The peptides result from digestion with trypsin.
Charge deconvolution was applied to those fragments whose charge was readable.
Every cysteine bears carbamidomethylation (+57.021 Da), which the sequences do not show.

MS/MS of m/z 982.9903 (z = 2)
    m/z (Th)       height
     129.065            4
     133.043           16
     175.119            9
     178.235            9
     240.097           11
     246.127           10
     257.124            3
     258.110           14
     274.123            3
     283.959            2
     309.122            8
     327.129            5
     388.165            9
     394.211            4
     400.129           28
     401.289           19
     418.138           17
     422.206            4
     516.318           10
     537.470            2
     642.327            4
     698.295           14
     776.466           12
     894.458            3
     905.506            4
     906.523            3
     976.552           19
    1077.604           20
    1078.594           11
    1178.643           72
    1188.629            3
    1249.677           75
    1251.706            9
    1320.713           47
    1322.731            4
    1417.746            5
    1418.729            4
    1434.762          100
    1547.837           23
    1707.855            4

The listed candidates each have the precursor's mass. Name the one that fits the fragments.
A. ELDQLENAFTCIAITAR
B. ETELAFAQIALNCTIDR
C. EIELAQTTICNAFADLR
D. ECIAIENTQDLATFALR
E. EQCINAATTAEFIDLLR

Option E: EQCINAATTAEFIDLLR. Matched b and y ions stand at 1 for A, 1 for B, 1 for C, 2 for D and 15 for E.

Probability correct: 99%
Explained peaks: 175.119 [y1]; 401.289 [y3]; 516.318 [y4]; 776.466 [y6]; 905.506 [y7]; 976.552 [y8]; 1077.604 [y9]; 1178.643 [y10]; 1249.677 [y11]; 1320.713 [y12]; 1434.762 [y13]; 1547.837 [y14]; 1707.855 [y15]; 258.110 [b2]; 418.138 [b3]; 1417.746 [y13-NH3]; 240.097 [b2-H2O]; 400.129 [b3-H2O]; 698.295 [b6-H2O]; 246.127 [internal CI-CO]; 257.124 [internal NAA]; 274.123 [internal CI]; 388.165 [internal CIN]; 133.043 [immonium C(cam)]